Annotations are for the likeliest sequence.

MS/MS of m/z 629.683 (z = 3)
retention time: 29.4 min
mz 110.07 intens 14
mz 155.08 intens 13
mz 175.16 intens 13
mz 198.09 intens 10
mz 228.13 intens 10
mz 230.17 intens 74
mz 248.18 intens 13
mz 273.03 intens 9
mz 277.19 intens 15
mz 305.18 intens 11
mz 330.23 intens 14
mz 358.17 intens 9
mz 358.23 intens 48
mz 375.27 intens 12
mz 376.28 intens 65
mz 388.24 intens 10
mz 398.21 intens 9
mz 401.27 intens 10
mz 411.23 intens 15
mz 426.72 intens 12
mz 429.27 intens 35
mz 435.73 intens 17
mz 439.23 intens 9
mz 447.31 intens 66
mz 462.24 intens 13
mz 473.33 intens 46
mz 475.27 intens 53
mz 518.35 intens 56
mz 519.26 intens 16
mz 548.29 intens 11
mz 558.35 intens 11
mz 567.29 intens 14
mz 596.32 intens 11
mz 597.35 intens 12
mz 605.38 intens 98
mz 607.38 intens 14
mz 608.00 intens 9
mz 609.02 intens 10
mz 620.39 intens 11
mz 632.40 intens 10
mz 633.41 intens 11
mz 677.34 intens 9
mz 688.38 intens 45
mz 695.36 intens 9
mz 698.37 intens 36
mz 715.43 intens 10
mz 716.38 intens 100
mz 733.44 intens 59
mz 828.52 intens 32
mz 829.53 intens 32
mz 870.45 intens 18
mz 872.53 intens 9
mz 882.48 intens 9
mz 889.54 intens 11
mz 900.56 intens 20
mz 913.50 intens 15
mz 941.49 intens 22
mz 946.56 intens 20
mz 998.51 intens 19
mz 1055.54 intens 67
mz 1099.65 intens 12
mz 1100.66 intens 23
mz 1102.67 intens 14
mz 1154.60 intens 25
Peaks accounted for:
376.28  y1 +K(tmt)
447.31  y2 +A
518.35  y3 +A
605.38  y4 +S
733.44  y5 +Q
889.54  y7 +GV
946.56  y8 +G
388.24  b2 +(tmt)-TG
475.27  b3 +S
716.38  b6 +PGS
870.45  b8 +PG
941.49  b9 +A
998.51  b10 +G
1055.54  b11 +G
1154.60  b12 +V
715.43  y5-H2O
698.37  b6-H2O
688.38  a6
913.50  a9
155.08  internal-PG
228.13  internal-VQ
358.17  internal-QSAA
439.23  internal-PGAGGV
230.17  cleaved tag
Putative IDs:
* (tmt)-TGSPGSPGAGGVQSAAK(tmt) [99%]
Modified residues: a TMT 6/10/11-plex tag on the N-terminus and a TMT 6/10/11-plex tag on K17 | Calculated monoisotopic mass: 1886.0263 Da | Matched intensity: 59% | Cleavages seen: 12 of 16 | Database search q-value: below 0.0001 | Organism: Felis catus | Neutral mass: 1886.027 Da | Order not fixed by the main ion series: T1-G2, P4-S6, P7-G8

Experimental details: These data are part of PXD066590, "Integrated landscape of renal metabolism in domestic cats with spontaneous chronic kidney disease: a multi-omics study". The sample derives from Felis catus. Recorded for this sample: material: kidney cortex. The protease used was trypsin. Recorded on Orbitrap Fusion Lumos.